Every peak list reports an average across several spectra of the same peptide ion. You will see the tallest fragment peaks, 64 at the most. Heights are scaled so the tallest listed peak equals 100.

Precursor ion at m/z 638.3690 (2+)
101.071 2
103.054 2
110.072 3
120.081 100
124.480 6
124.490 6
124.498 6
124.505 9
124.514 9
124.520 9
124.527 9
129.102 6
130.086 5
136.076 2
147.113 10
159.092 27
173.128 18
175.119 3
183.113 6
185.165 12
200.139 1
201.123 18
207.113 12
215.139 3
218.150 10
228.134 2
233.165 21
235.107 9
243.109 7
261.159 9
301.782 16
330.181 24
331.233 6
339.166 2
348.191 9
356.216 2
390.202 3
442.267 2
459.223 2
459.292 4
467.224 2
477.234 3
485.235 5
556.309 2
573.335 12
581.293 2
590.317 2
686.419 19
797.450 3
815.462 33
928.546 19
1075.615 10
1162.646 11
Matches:
  ISFLELNQIAK, 99%
Elemental formula: C59H98N14O17 | Monoisotopic mass: 1274.7234 Da | Bond coverage: 10 of 10 | From protein: Uncharacterized protein YggE (yggE, P0ADS6) | Residues: 73-83 | Residues whose order the peaks leave open: none
Fragment matches: [(120.081, "imm F"), (815.462, "y7"), (330.181, "b3-H2O"), (233.165, "FL-CO internal"), (686.419, "y6"), (928.546, "y8"), (173.128, "a2"), (201.123, "b2"), (207.113, "SF-CO internal"), (573.335, "y5"), (1162.646, "y10"), (218.150, "y2"), (147.113, "y1"), (1075.615, "y9"), (235.107, "SF internal"), (348.191, "b3"), (261.159, "FL internal"), (243.109, "NQ internal"), (183.113, "b2-H2O"), (129.102, "y1-H2O"), (331.233, "y3"), (130.086, "y1-NH3"), (485.235, "ELNQ internal"), (459.292, "y4"), (477.234, "SFLE internal"), (797.450, "y7-H2O"), (390.202, "FLE internal"), (228.134, "LN internal"), (101.071, "imm Q"), (356.216, "LEL internal"), (442.267, "y4-NH3"), (590.317, "b5"), (556.309, "y5-NH3"), (200.139, "y2-H2O")]

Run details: organism=Escherichia coli. Note that fragmentation was by HCD.